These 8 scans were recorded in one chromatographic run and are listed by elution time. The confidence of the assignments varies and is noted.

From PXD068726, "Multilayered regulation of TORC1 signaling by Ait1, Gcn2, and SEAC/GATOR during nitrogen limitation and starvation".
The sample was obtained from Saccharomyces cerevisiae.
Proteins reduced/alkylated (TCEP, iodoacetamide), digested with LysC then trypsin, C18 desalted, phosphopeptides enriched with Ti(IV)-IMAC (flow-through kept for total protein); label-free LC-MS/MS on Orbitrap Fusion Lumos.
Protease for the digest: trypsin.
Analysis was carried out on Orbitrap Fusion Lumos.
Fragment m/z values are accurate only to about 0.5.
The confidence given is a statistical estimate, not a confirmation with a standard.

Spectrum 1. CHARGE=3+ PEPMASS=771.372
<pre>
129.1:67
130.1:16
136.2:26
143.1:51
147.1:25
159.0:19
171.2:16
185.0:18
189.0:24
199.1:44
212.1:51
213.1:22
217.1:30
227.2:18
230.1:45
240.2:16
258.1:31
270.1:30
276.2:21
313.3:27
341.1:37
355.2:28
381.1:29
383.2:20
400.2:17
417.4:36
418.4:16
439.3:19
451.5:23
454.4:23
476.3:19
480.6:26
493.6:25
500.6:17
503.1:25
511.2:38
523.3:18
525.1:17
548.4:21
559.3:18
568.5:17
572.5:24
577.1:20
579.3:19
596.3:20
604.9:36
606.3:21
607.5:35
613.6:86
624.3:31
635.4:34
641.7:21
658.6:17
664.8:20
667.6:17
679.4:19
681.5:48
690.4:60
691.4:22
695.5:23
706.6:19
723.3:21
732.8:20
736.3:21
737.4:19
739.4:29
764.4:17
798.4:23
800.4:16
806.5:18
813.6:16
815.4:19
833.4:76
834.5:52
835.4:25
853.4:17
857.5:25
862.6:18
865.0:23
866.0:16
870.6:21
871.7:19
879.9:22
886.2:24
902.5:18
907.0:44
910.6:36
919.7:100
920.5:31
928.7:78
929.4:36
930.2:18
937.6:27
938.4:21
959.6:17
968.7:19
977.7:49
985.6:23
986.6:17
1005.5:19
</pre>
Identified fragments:
m/z 147.1: y1 +K
m/z 548.4: y5
m/z 635.4: y6 +S
m/z 736.3: y7 +T
m/z 833.4: y8 +P
m/z 417.4: y8(2+)
m/z 920.5: y9 +S
m/z 977.7: y19(2+)
m/z 143.1: b2 +AA
m/z 230.1: b3 +S
m/z 1005.5: b21(2+)
m/z 129.1: y1-H2O
m/z 815.4: y8-H2O
m/z 902.5: y9-H2O
m/z 212.1: b3-H2O
m/z 341.1: b4-H2O
m/z 723.3: b8-H2O
m/z 928.7: y19-H3PO4(2+) or y18(2+)
m/z 834.5: y8+i
ID: AASEPN[Deamidated]GLQLAS[Phospho]ATSPTSSSARK
Assignment confidence: good, 90%
Molecular formula: C91H155N28O40P | Matched intensity: 27% | Order not fixed by the main ion series: P5-T14, S19-A21

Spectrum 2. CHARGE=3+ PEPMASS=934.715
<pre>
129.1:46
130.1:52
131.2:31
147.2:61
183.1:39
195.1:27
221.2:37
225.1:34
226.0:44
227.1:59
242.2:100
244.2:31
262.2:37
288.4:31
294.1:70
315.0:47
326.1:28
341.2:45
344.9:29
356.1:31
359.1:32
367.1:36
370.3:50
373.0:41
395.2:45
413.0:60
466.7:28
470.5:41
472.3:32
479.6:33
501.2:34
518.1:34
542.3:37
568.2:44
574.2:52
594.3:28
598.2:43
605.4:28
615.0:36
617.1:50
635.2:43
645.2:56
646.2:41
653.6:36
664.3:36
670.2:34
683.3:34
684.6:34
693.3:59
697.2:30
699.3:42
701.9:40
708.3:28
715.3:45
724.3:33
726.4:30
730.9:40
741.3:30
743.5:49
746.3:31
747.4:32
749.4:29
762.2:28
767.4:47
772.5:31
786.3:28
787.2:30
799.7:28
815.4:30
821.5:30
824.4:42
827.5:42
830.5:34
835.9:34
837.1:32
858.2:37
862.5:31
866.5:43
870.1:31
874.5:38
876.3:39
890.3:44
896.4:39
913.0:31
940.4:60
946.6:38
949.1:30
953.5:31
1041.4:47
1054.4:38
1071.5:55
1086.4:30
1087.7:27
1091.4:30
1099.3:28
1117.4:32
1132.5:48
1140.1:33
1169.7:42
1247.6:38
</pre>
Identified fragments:
m/z 147.2: y1 +K
m/z 294.1: y2 +F
m/z 395.2: y3 +T
m/z 542.3: y4 +F
m/z 670.2: y5 +K
m/z 767.4: y6 +P
m/z 824.4: y7 +G
m/z 1054.4: y9 +DD
m/z 1169.7: y10 +D
m/z 786.3: y14(2+)
m/z 244.2: b2 +SR
m/z 701.9: b14(2+)
m/z 874.5: b17(2+) +DDD
m/z 1132.5: b12-H3PO4
m/z 749.4: y6-H2O or y13-NH3(2+)
ID: SRGS[Phospho]FGASNNGDGDDDDDDGPKFTFK at M+1
Assignment confidence: good, 85%
Other possibilities: S[Phospho]RGSFGASNNGDGDDDDDDGPKFTFK at M+1, speculative, 10%
These differ only in where the modification sits.
Molecular formula: C112H162N33O50P | Matched intensity: 16% | Order not fixed by the main ion series: S1-R2, G3-D12, G13-D14

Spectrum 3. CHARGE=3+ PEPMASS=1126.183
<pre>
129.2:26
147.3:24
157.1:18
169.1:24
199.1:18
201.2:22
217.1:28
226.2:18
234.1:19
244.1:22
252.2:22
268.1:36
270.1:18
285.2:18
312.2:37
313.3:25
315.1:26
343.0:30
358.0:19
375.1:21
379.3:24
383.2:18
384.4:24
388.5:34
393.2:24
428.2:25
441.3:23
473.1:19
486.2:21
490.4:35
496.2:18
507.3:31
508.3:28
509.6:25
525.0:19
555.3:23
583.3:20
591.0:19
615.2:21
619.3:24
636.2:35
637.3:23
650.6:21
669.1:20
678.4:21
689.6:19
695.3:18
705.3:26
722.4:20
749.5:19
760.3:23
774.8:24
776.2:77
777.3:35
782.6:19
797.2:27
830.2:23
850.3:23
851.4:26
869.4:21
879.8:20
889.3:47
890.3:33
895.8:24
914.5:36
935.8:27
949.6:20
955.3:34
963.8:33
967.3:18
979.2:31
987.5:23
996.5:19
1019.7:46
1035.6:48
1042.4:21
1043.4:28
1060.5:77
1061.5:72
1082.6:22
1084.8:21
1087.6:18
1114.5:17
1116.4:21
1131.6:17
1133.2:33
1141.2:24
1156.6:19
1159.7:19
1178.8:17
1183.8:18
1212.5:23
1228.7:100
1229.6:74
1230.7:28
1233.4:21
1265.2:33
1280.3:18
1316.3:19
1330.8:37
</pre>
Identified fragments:
m/z 147.3: y1 +K
m/z 393.2: y3 +MD
m/z 507.3: y4 +N
m/z 749.5: y6 +LE
m/z 850.3: y7 +T
m/z 963.8: y8 +L
m/z 1060.5: y9 +P
m/z 1228.7: y11 +PA
m/z 252.2: b2 +NH
m/z 987.5: b8
m/z 1116.4: b9 +E
m/z 129.2: y1-H2O
m/z 244.1: y2-H2O
m/z 234.1: b2-H2O
m/z 705.3: b6-H3PO4
m/z 1212.5: b10-NH3
m/z 1265.2: b24-H3PO4(2+)
m/z 619.3: b5-NH3 or y5-NH3
m/z 636.2: y5 or b5
m/z 1131.6: y10 or b10-H3PO4
ID: NHQQQS[Phospho]AIELSEASENAETPAPLTLENMDK at M+1
Assignment confidence: firm, 98%
Molecular formula: C136H220N39O57PS | Matched intensity: 23% | Order not fixed by the main ion series: N1-H2, Q3-I8, L10-T19, P20-A21, L25-E26, M28-D29

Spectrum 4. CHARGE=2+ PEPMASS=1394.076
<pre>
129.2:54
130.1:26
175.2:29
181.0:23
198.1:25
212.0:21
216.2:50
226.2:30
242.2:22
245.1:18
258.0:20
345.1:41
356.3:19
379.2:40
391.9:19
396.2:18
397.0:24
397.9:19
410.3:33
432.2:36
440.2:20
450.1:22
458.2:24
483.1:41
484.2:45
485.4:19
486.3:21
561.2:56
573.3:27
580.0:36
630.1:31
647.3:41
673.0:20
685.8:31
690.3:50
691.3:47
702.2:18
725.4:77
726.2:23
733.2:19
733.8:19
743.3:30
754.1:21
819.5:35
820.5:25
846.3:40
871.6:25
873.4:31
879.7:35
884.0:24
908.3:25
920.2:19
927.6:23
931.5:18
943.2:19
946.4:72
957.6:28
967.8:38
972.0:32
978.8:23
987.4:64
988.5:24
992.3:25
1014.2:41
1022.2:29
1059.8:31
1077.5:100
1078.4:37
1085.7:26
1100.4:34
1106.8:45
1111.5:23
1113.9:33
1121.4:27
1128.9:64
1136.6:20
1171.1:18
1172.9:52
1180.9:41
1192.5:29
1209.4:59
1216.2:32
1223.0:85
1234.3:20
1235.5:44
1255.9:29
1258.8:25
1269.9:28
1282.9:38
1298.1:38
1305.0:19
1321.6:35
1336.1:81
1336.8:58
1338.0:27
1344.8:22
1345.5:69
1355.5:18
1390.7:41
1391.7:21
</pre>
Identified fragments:
m/z 175.2: y1 +R
m/z 345.1: y3 +GL
m/z 561.2: y5 +ES
m/z 690.3: y6 +E
m/z 819.5: y7 +E
m/z 1077.5: y9 +EE
m/z 1192.5: y10 +D
m/z 1321.6: y11 +E
m/z 647.3: b6
m/z 226.2: b2-H2O
m/z 743.3: b7-NH3
m/z 987.4: b9-NH3
m/z 216.2: a2
m/z 432.2: y4 or b4
m/z 1128.9: b19-H3PO4(2+) or y19-H3PO4(2+)
m/z 1344.8: parent-H3PO4(2+)
m/z 988.5: b9-NH3+i
m/z 1078.4: y9+i
ID: QDSTSKLEDFFS[Phospho]EDEEEEESGLR at M+1
Assignment confidence: good, 95%
Molecular formula: C112H169N28O53P | Matched intensity: 23% | Order not fixed by the main ion series: Q1-K6, L7-S12, E19-S20, G21-L22

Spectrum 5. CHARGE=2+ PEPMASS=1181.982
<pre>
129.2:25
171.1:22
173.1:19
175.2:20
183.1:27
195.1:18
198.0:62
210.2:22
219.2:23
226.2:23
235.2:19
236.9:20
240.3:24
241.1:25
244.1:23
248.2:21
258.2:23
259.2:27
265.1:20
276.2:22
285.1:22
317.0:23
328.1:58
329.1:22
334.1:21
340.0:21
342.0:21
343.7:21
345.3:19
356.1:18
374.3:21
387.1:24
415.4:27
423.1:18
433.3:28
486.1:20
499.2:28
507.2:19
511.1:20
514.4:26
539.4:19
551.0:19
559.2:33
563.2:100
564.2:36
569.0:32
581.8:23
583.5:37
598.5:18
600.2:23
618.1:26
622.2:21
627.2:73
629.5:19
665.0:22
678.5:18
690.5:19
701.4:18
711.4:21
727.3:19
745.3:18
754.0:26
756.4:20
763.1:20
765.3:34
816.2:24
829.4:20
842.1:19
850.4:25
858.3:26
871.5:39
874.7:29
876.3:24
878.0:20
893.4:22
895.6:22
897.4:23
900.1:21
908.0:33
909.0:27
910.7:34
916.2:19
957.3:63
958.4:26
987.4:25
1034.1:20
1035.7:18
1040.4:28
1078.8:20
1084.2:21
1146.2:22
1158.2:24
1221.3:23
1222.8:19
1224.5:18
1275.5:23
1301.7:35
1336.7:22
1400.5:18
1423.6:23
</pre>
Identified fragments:
m/z 175.2: y1 +R
m/z 276.2: y2 +T
m/z 423.1: y3 +M[Oxidation]
m/z 627.2: y5 +GF
m/z 829.4: y7 +SD
m/z 957.3: y8 +Q
m/z 258.2: y2-H2O
m/z 1301.7: y11-H3PO4
m/z 1400.5: y12-H3PO4
m/z 908.0: y16-H3PO4(2+)
m/z 198.0: b3-H2O
m/z 345.3: b4-H2O
m/z 958.4: y8+i
ID: GSAFSPDDSVS[Phospho]QFQSDGFM[Oxidation]TR at M+1
Assignment confidence: tentative, 40%
Other possibilities: GSAFS[Phospho]PDDSVSQFQSDGFM[Oxidation]TR at M+1, speculative, 10%; GSAFSPDDSVSQFQS[Phospho]DGFM[Oxidation]TR at M+1, speculative, 5%; GSAFSPDDS[Phospho]VSQFQSDGFM[Oxidation]TR at M+1, speculative, 5%
These differ only in where the modification sits.

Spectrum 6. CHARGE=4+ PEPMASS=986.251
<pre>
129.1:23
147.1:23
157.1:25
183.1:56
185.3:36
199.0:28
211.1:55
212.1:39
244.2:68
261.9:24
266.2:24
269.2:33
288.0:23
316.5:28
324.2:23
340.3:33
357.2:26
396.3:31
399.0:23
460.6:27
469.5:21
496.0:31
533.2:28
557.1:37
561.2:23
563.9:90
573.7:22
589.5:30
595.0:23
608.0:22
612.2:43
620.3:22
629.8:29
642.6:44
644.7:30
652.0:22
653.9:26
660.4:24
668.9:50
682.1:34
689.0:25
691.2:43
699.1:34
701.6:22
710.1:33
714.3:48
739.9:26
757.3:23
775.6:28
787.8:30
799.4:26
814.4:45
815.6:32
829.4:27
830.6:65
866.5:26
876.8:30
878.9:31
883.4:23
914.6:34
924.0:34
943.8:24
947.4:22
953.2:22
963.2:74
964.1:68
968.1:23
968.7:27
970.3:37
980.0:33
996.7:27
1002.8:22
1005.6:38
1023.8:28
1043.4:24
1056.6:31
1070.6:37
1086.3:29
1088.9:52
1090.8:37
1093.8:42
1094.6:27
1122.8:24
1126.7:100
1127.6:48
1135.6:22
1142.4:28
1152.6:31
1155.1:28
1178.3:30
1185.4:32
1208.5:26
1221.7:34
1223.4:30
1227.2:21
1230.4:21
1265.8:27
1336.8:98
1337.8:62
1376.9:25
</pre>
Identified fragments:
m/z 147.1: y1 +K
m/z 244.2: y2 +P
m/z 829.4: y7
m/z 1126.7: y10 +PSL
m/z 1336.8: y12 +PL
m/z 1070.6: y20(2+)
m/z 714.3: y20(3+)
m/z 129.1: y1-H2O
m/z 561.2: b6-NH3
m/z 1127.6: y10+i
m/z 1337.8: y12+i
ID: ASAFSNNTAPS[Phospho]TSNNIGSNTPPAPLLPLPSLSQQNKPK at M+1
Assignment confidence: speculative, 20%
Other possibilities: ASAFSNNT[Phospho]APSTSNNIGSNTPPAPLLPLPSLSQQNKPK at M+1, speculative, 15%; AS[Phospho]AFSNNTAPSTSNNIGSNTPPAPLLPLPSLSQQNKPK at M+1, speculative, 15%; ASAFSNNTAPSTS[Phospho]NNIGSNTPPAPLLPLPSLSQQNKPK at M+1, speculative, 15%
These differ only in where the modification sits.

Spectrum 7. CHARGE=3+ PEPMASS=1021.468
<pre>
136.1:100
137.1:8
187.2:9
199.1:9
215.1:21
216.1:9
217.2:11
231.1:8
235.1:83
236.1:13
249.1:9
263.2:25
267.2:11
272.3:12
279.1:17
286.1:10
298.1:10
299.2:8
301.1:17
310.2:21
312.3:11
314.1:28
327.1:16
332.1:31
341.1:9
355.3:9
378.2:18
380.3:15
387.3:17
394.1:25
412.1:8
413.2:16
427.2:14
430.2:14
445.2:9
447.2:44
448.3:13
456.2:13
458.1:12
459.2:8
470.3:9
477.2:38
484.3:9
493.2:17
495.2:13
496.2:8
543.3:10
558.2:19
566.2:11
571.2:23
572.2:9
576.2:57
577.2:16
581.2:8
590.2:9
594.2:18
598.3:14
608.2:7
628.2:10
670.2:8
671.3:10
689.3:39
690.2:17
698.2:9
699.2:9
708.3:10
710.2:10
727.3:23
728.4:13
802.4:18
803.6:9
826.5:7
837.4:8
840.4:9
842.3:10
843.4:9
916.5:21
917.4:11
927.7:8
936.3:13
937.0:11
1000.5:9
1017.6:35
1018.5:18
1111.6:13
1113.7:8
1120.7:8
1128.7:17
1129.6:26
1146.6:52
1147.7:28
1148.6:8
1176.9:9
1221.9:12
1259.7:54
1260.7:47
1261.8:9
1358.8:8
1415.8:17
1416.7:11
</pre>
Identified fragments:
m/z 310.2: y2 +YK
m/z 447.2: y3 +H
m/z 576.2: y4 +E
m/z 689.3: y5 +I
m/z 802.4: y6 +I
m/z 916.5: y7 +N
m/z 1017.6: y8 +T
m/z 1146.6: y9 +E
m/z 1259.7: y10 +I
m/z 1358.8: y11 +V
m/z 1415.8: y12 +G
m/z 263.2: b2 +VY
m/z 378.2: b3 +D
m/z 493.2: b4 +D
m/z 594.2: b5 +T
m/z 430.2: y3-NH3
m/z 803.6: b15-H3PO4(2+)
m/z 235.1: a2
m/z 136.1: Y immonium
m/z 448.3: y3+i
m/z 577.2: y4+i
m/z 690.2: y5+i
m/z 917.4: y7+i
m/z 1018.5: y8+i
m/z 1147.7: y9+i
m/z 1260.7: y10+i
m/z 1416.7: y12+i
ID: VYDDTIGDVDT[Phospho]QEDGVIETNIIEHYK at M+1
Assignment confidence: good, 95%
Molecular formula: C129H198N31O53P | Matched intensity: 47% | Order not fixed by the main ion series: V1-Y2, I6-D14, Y25-K26

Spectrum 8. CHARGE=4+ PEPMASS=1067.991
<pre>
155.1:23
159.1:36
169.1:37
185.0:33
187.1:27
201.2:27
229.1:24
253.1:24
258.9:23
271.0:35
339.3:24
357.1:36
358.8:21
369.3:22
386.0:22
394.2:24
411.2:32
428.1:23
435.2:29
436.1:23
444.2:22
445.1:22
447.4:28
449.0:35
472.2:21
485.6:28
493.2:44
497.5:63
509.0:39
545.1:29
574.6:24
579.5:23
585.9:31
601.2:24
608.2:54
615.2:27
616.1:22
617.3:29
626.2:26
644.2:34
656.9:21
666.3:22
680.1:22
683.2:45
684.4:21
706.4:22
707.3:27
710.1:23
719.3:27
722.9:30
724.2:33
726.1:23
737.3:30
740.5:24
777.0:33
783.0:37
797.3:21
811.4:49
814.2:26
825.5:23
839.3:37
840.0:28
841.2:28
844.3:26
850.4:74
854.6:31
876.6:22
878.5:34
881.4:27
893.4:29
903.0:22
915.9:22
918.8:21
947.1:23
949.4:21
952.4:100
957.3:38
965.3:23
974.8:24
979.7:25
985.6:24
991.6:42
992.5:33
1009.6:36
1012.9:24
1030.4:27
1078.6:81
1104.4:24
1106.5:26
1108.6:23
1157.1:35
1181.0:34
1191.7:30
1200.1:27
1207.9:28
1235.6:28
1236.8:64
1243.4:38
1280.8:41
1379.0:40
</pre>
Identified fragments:
m/z 493.2: y5
m/z 608.2: y6 +D
m/z 737.3: y7 +E
m/z 369.3: y7(2+)
m/z 850.4: y8 +I
m/z 949.4: y9 +V
m/z 1078.6: y10 +E
m/z 615.2: b6
m/z 839.3: b8 +SH
m/z 952.4: b9 +I
m/z 1235.6: b12 +PGE
m/z 811.4: b15(2+) +WEA
m/z 719.3: y7-H2O
m/z 1106.5: b11 or b21-H2O(2+)
m/z 159.1: W immonium
ID: DNTGNLSHIPGEWEAT[Phospho]PATASTDVLSNETTEVIEDGSTTK at M+1
Assignment confidence: speculative, 30%
Other possibilities: DNTGNLSHIPGEWEATPATASTDVLS[Phospho]NETTEVIEDGSTTK at M+1, speculative, 25%; DNTGNLSHIPGEWEATPATAS[Phospho]TDVLSNETTEVIEDGSTTK at M+1, speculative, 10%; DNTGNLSHIPGEWEATPAT[Phospho]ASTDVLSNETTEVIEDGSTTK at M+1, speculative, 5%
These differ only in where the modification sits.